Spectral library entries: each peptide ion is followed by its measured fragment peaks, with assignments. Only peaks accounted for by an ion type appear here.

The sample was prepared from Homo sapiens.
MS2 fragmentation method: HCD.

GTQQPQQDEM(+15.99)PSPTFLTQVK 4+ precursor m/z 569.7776
101.071 18 imm(Q)
102.055 6 imm(E)
120.081 26 imm(F)
129.102 5 y(1)-H2O
131.081 16 a(2)
147.113 8 y(1)
157.097 32 internal-PS-CO
167.081 6 internal-PS-H2O
171.113 9 internal-PT-CO
181.097 9 internal-PT-H2O
185.092 11 internal-PS
199.108 6 internal-PT
226.119 18 internal-QP
230.114 10 internal-TQ
244.092 8 internal-QD
246.182 9 y(2)
257.125 6 internal-QQ
259.075 6 internal-EM(+15.99)-H2O
259.140 6 a(3)
277.085 13 internal-EM(+15.99)
287.135 43 b(3)
354.177 9 internal-QQP
357.214 6 y(3)-NH3
373.135 6 internal-QDE
374.100 5 internal-DEM(+15.99)-H2O
392.112 14 internal-DEM(+15.99)
398.167 7 b(4)-NH3
415.194 100 b(4)
467.276 13 y(8)^2+
469.202 8 internal-PQQD
475.287 37 y(4)
512.248 5 b(5)
588.371 24 y(5)
640.307 10 b(6)
688.367 6 internal-PTFLTQ
735.439 25 y(6)
745.282 6 internal-PQQDEM(+15.99)
836.490 12 y(7)
915.529 12 y(8)-H2O
933.541 66 y(8)
1099.619 10 y(10)-H2O
1117.624 15 y(10)
Estimated probability: 0.99

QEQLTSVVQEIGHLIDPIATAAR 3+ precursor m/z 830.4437
175.119 65 y(1)
183.149 15 internal-PI-CO
187.144 17 internal-LT-CO
197.128 23 internal-LT-H2O
199.180 41 internal-LI-CO
201.123 39 internal-ID-CO
211.143 20 internal-PI
215.138 33 internal-LT
227.175 17 internal-LI
228.134 22 internal-VQ
229.118 17 internal-ID
230.113 20 a(2)
240.097 18 b(2)-H2O
241.081 35 b(2)-NH3
242.150 17 internal-QL
258.107 32 b(2)
369.140 79 b(3)-NH3
386.166 18 b(3)
482.224 15 b(4)-NH3
699.417 100 y(7)
814.443 61 y(8)
824.446 54 precursor-H2O^3+
852.471 20 y(16)^2+
927.527 59 y(9)
945.535 68 y(18)^2+
996.049 78 y(19)^2+
1040.603 39 y(10)
1052.594 21 y(20)^2+
1234.683 50 y(12)
1294.669 18 b(12)-H2O
Estimated probability: 0.90

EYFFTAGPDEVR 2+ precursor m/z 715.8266
249.123 16 internal-FT
265.118 52 a(2)
267.149 11 internal-FF-CO
274.187 13 y(2)
275.104 10 b(2)-H2O
283.144 4 internal-YF-CO
293.113 40 b(2)
295.143 5 internal-FF
311.139 5 internal-YF
403.231 6 y(3)
422.171 20 b(3)-H2O
440.183 16 b(3)
615.310 26 y(5)
672.330 100 y(6)
743.367 82 y(7)
844.412 98 y(8)
991.481 74 y(9)
1138.551 40 y(10)
Estimated probability: 0.90

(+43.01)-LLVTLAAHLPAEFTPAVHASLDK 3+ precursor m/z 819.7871
169.097 5 internal-PA
201.123 11 internal-VT
211.143 5 internal-LP
215.139 5 internal-TL
251.150 9 internal-HL
270.181 70 b(2)
280.140 8 internal-AAH
282.179 4 internal-LPA
286.174 8 internal-TLA
298.138 5 internal-PAE
322.187 7 internal-AHL
369.248 19 b(3)
452.289 20 b(4)-H2O
469.258 55 y(9)^2+
476.261 6 internal-PAVHA
519.782 11 y(10)^2+
533.290 8 y(5)
654.423 5 b(6)
670.351 31 y(6)
769.420 7 y(7)
840.454 11 y(8)
862.521 5 b(8)
937.509 100 y(9)
937.987 7 y(18)^2+
975.596 23 b(9)
994.529 10 y(19)^2+
1021.523 6 y(10)-NH3
1022.533 6 y(10)-NH3 M+1
1038.548 10 y(10)
1045.066 24 y(20)^2+
1085.582 7 y(21)-H2O^2+
1094.576 6 y(21)^2+
1272.729 20 b(12)
1465.744 6 y(14)-NH3
1482.763 73 y(14)
1595.841 10 y(15)
Estimated probability: 0.99